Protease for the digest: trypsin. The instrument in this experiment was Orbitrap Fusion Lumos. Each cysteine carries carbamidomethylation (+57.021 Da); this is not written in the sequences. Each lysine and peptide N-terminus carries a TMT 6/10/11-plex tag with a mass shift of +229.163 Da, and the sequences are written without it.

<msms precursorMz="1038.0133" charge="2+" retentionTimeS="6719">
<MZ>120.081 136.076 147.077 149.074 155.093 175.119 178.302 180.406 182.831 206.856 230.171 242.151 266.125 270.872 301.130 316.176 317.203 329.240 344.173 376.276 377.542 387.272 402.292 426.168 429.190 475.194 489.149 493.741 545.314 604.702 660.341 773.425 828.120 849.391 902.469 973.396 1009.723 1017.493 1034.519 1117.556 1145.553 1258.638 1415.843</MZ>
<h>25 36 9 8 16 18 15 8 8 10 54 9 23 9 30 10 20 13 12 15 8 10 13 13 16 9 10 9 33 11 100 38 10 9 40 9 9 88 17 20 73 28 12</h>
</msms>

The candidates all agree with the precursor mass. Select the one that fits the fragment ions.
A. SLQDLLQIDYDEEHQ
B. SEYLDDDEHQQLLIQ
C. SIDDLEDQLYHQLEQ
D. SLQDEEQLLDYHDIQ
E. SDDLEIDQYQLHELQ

SIDDLEDQLYHQLEQ (C).

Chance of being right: 0.99
Interpreted peaks:
660.341  b4
1017.493  b7
1145.553  b8
230.171  cleaved tag
902.469  b6
773.425  b5
136.076  immonium Y
545.314  b3
301.130  YH internal
1258.638  b9
266.125  HQ internal
1117.556  a8
317.203  b1
429.190  YHQ internal
402.292  a2
242.151  QL internal
147.077  y1